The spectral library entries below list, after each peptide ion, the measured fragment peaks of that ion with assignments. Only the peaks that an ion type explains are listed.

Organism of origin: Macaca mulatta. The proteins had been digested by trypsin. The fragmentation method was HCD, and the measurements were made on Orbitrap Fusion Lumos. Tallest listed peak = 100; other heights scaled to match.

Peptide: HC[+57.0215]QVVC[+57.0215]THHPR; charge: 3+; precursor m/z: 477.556
133.043 (15) = imm(C(cam)); 175.119 (26) = y1+; 205.118 (10) = y3++; 235.119 (7) = int(HP); 255.145 (7) = y2-NH3+;
272.172 (100) = y2+; 273.649 (18) = y4++; 275.127 (7) = int(HH); 289.097 (28) = int(C[+57.0215]Q); 298.098 (38) = b2+;
312.651 (8) = b5++; 324.174 (10) = y5++; 388.166 (13) = int(C[+57.0215]QV); 404.186 (15) = y6++; 408.149 (11) = b3-H2O+;
409.232 (70) = y3+; 426.157 (19) = b3+; 453.724 (15) = y7++; 471.885 (10) = precursor-NH3+++; 525.225 (54) = b4+;
546.289 (36) = y4+; 558.282 (14) = y9-H2O++; 558.776 (25) = y9-NH3++; 567.284 (12) = y9++; 624.292 (33) = b5+;
638.302 (10) = y10-H2O++; 638.799 (15) = y10-NH3++; 807.370 (73) = y6+; 867.362 (11) = b7-H2O+; 885.369 (12) = b7+;
906.434 (33) = y7+; 994.431 (7) = a8+; 1005.501 (15) = y8+; 1022.443 (11) = b8+
Assignment confidence: confident

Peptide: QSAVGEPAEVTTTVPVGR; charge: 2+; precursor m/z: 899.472
175.120 (3) = y1+; 198.088 (4) = b2-H2O+; 199.071 (4) = b2-NH3+; 216.098 (15) = b2+; 232.142 (3) = y2+;
269.126 (8) = b3-H2O+; 287.136 (21) = b3+; 368.195 (9) = b4-H2O+; 369.177 (9) = b4-NH3+; 386.206 (6) = b4+;
397.209 (5) = int(PAEV); 425.216 (4) = b5-H2O+; 426.202 (7) = b5-NH3+; 428.263 (31) = y4+; 527.332 (4) = y5+;
554.263 (7) = b6-H2O+; 572.268 (6) = b6+; 613.845 (6) = y12++; 628.385 (4) = y6+; 729.428 (5) = y7+;
830.474 (15) = y8+; 890.468 (11) = precursor-H2O++; 929.543 (15) = y9+; 1058.590 (9) = y10+; 1226.675 (100) = y12+;
1355.713 (7) = y13+; 1412.741 (37) = y14+; 1511.815 (8) = y15+
Assignment confidence: confident

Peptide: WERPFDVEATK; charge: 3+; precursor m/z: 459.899
120.081 (17) = imm(F); 129.103 (46) = y1-H2O+; 130.087 (33) = y1-NH3+; 147.113 (46) = y1+; 159.092 (70) = imm(W);
173.093 (6) = int(AT); 230.150 (9) = y2-H2O+; 248.161 (37) = y2+; 286.151 (10) = int(ER); 319.199 (30) = y3+;
360.156 (6) = int(PFD); 407.681 (17) = b6-NH3++; 430.232 (11) = y4-H2O+; 448.238 (25) = y4+; 454.225 (29) = precursor-NH3+++;
457.216 (6) = b7-NH3++; 521.736 (11) = b8-NH3++; 531.782 (19) = y9++; 547.309 (19) = y5+; 587.301 (30) = y10-H2O++;
596.306 (100) = y10++; 645.300 (25) = y6-NH3+; 662.338 (10) = y6+; 814.350 (19) = b6-NH3+; 831.379 (18) = b6+;
906.454 (14) = y8+; 930.441 (6) = b7+; 1042.459 (10) = b8-NH3+
Assignment confidence: confident